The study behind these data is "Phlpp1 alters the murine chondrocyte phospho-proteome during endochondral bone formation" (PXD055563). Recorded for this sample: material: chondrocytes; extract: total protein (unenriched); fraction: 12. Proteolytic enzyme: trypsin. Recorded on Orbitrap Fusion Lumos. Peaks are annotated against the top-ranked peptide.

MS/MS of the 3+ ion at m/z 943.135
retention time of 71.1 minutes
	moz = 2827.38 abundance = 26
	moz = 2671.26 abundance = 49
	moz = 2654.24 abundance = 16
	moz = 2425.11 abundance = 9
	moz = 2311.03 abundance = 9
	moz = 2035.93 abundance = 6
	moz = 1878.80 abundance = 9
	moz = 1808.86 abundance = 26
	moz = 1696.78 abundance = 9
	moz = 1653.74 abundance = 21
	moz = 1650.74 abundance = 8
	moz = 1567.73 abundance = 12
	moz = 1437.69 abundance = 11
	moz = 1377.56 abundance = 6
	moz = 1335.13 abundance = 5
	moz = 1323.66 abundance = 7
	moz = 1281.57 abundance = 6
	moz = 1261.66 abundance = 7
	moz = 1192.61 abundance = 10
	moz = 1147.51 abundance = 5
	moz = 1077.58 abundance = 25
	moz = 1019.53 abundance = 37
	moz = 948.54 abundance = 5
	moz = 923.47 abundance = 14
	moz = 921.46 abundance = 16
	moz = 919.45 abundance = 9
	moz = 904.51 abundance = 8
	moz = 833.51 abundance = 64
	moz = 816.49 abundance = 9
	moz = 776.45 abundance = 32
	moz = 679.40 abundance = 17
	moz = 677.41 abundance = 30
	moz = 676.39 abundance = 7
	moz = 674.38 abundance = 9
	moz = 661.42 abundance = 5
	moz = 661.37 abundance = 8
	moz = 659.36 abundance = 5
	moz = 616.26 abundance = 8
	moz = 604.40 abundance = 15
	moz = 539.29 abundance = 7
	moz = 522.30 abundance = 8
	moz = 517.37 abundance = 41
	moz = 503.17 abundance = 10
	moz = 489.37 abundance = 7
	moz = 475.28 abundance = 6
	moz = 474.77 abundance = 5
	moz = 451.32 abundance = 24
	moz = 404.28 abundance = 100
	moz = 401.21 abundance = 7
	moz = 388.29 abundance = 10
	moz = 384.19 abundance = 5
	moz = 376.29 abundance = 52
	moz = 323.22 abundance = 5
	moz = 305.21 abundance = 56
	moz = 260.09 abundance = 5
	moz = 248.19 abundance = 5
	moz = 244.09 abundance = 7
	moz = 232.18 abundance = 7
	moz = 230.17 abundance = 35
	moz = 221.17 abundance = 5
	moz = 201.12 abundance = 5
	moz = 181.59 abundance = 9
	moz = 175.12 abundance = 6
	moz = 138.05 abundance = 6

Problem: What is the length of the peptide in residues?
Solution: A total of 19 residues.

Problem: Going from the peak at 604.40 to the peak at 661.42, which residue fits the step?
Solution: Measured gap 57.02 versus residue mass 57.02: a match to glycine (G).

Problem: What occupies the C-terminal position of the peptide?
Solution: Lysine, K.

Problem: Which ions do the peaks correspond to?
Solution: y1 +K[TMTpro] at 451.32, y3 +PE at 677.41, y4 +R at 833.51, y5 +D at 948.54, y5++ at 474.77, y6 +E at 1077.58, y6++ at 539.29, y7 +D at 1192.61, y8 +M at 1323.66, y9 +N at 1437.69, y12 +LEE at 1808.86, y17 at 2311.03, b1 +[TMTpro]-V at 404.28, b2 +I at 517.37, b3 +S at 604.40, b4 +G at 661.42, b5 +D at 776.45, b6 +Q at 904.51, b7 +D at 1019.53, b9 +LE at 1261.66, y4-NH3 at 816.49, y17-NH3++ at 1147.51, a1 at 376.29, a2 at 489.37, precursor at 2827.38, IS internal at 201.12, DQ internal at 244.09, SGD internal at 260.09, cleaved tag at 305.21, y5++ isotope at 475.28

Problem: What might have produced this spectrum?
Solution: [TMTpro]-VISGDQDLEENMDEDRPEK[TMTpro]
Confidence in the match: 99%